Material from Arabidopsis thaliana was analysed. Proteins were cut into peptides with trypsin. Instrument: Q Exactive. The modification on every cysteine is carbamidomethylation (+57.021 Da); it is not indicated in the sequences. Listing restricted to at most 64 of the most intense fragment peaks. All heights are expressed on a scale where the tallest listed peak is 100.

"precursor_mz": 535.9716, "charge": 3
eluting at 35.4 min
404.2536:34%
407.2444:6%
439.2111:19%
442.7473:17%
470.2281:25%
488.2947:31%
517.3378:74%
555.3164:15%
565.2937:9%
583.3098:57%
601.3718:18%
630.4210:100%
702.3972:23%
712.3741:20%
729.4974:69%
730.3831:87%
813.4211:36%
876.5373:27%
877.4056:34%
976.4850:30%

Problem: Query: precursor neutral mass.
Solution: 1604.893 Da, the result of (m/z minus 1.00728) times 3.

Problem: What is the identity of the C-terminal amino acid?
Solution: K = lysine.

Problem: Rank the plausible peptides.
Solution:
1. [Gln->pyro-Glu]-QKTELFM[Oxidation]VLIEKK [very high, 99%]

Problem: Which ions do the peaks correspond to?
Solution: y5 (630.4210), b6 (730.3831), y4 (517.3378), y6 (729.4974), b5 (583.3098), b7-CH4SO (813.4211), b7 (877.4056), y3 (404.2536), b8 (976.4850), y7 (876.5373), b4 (470.2281), b6-H2O (712.3741), b7(2+) (439.2111), a5 (555.3164), b5-H2O (565.2937)

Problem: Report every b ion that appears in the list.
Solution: b4, b5, b6, b7 and b8.